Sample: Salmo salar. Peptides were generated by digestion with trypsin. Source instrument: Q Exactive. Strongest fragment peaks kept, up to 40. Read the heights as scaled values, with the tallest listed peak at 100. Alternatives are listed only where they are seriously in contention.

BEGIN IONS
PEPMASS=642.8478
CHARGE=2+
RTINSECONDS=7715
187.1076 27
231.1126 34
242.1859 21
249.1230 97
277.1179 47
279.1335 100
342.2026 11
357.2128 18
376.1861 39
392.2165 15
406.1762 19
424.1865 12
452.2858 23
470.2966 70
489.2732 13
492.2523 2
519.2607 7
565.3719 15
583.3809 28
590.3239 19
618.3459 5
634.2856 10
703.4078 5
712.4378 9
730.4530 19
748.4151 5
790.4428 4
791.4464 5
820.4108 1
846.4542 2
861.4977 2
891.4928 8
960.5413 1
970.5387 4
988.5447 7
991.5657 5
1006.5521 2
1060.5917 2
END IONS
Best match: EFFIDLKLPY (0.99)
Elemental formula: C65H93N11O16
Calculated mass: 1283.6802 Da
Precursor error: +0.7 ppm
Matched intensity: 68%
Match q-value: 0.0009
Cleavage: one end was not made by the enzyme
Order not shown by the fragments: E1-F2, D5-K7, P9-Y10
Annotated peaks: 279.1335 -> y2 | 249.1230 -> a2 | 470.2966 -> int. IDLK | 277.1179 -> b2 | 376.1861 -> int. FID | 242.1859 -> int. LK | 406.1762 -> b3-H2O | 357.2128 -> int. DLK | 392.2165 -> y3 | 424.1865 -> b3 | 342.2026 -> int. IDL | 634.2856 -> b5-H2O | 988.5447 -> b8-H2O | 519.2607 -> b4-H2O | 748.4151 -> y6 | 991.5657 -> y8-NH3 | 1006.5521 -> b8 | 861.4977 -> y7